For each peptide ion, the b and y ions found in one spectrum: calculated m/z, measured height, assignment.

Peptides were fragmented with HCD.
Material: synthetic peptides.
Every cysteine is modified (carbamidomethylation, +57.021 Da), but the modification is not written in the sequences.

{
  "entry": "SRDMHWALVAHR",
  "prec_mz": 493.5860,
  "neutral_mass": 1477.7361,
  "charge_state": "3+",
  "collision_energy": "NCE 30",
  "peaks": [[175.119,43,"y1+"],[312.178,8,"y2+"],[314.137,17,"b5++"],[359.167,15,"b3+"],[383.215,28,"y3+"],[407.177,47,"b6++"],[426.746,4,"y7++"],[442.695,64,"b7++"],[482.283,42,"y4+"],[490.208,15,"b4+"],[499.237,26,"b8++"],[548.771,3,"b9++"],[595.367,70,"y5+"],[618.309,3,"y10++"],[627.267,100,"b5+"],[666.405,72,"y6+"],[852.484,18,"y7+"],[884.383,3,"b7+"]]
}

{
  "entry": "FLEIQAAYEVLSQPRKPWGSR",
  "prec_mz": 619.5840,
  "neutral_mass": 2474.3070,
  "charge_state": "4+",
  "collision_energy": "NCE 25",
  "peaks": [[175.119,2,"y1+"],[244.138,2,"y6+++"],[261.160,90,"b2+"],[301.656,2,"y5++"],[390.202,53,"b3+"],[437.914,4,"y11+++"],[470.937,8,"y12+++"],[492.280,16,"y8++"],[503.286,12,"b4+"],[513.951,6,"y13+++"],[556.310,13,"y9++"],[568.306,32,"y14+++"],[591.985,27,"y15+++"],[599.826,45,"y10++"],[602.305,3,"y5+"],[615.664,41,"y16+++"],[631.345,9,"b5+"],[656.368,65,"y11++"],[658.350,59,"y17+++"],[696.045,64,"y18+++"],[702.382,15,"b6+"],[705.902,52,"y12++"],[739.059,100,"y19+++"],[770.423,55,"y13++"],[773.419,14,"b7+"],[776.753,15,"y20+++"],[851.955,70,"y14++"],[887.473,37,"y15++"],[922.992,51,"y16++"],[936.483,5,"b8+"],[987.021,22,"y17++"],[1065.525,7,"b9+"],[1164.594,2,"b10+"]]
}

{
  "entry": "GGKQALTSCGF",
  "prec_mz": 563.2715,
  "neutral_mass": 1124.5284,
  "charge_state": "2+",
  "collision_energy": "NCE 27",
  "peaks": [[115.050,1,"b2+"],[166.086,56,"y1+"],[223.108,73,"y2+"],[243.145,10,"b3+"],[328.690,4,"b7++"],[371.204,17,"b4+"],[372.206,6,"b8++"],[383.138,92,"y3+"],[442.241,39,"b5+"],[452.221,3,"b9++"],[470.170,44,"y4+"],[480.732,6,"b10++"],[506.250,1,"y9++"],[555.325,100,"b6+"],[571.218,61,"y5+"],[656.373,51,"b7+"],[684.302,22,"y6+"],[743.405,26,"b8+"],[755.339,6,"y7+"],[883.398,3,"y8+"],[903.435,29,"b9+"],[960.457,21,"b10+"],[1011.493,2,"y9+"]]
}

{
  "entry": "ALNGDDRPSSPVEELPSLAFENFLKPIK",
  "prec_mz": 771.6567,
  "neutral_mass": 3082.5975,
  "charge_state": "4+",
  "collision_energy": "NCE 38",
  "peaks": [[147.113,28,"y1+"],[185.128,70,"b2+"],[260.197,9,"y2+"],[299.171,11,"b3+"],[356.193,2,"b4+"],[357.250,100,"y3+"],[430.274,2,"y7++"],[485.345,42,"y4+"],[494.795,3,"y8++"],[501.957,6,"y13+++"],[507.236,3,"b10++"],[555.762,6,"b11++"],[598.429,14,"y5+"],[603.848,9,"y10++"],[605.297,5,"b12++"],[660.390,11,"y11++"],[669.818,5,"b13++"],[734.339,6,"b14++"],[742.348,14,"b7+"],[745.497,10,"y6+"],[752.432,63,"y13++"],[808.974,6,"y14++"],[839.401,2,"b8+"],[839.408,2,"b16++"],[859.540,25,"y7+"],[926.433,7,"b9+"],[988.583,27,"y8+"],[1013.465,26,"b10+"],[1135.651,35,"y9+"],[1206.688,41,"y10+"],[1209.586,5,"b12+"],[1319.772,12,"y11+"],[1338.628,5,"b13+"],[1406.804,15,"y12+"],[1467.671,7,"b14+"],[1503.857,60,"y13+"],[1580.755,3,"b15+"]]
}

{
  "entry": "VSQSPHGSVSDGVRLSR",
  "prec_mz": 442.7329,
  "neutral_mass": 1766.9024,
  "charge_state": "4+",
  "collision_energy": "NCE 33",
  "peaks": [[175.119,15,"y1+"],[187.108,10,"b2+"],[262.151,1,"y2+"],[344.217,87,"y6++"],[375.235,4,"y3+"],[423.893,73,"y12+++"],[445.246,4,"y8++"],[456.244,25,"y13+++"],[485.255,10,"y14+++"],[494.780,5,"y9++"],[499.251,1,"b5+"],[531.336,4,"y4+"],[538.296,14,"y10++"],[556.952,16,"y16+++"],[566.807,100,"y11++"],[635.337,42,"y12++"],[683.863,55,"y13++"],[687.426,12,"y6+"],[727.379,28,"y14++"],[889.485,1,"y8+"],[1132.607,1,"y11+"]]
}

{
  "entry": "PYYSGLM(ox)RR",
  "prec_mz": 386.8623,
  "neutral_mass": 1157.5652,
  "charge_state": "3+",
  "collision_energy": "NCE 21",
  "peaks": [[175.119,2,"y1+"],[261.123,9,"b2+"],[324.684,2,"y5++"],[368.200,8,"y6++"],[424.187,1,"b3+"],[449.732,78,"y7++"],[531.263,100,"y8++"],[568.240,1,"b5+"]]
}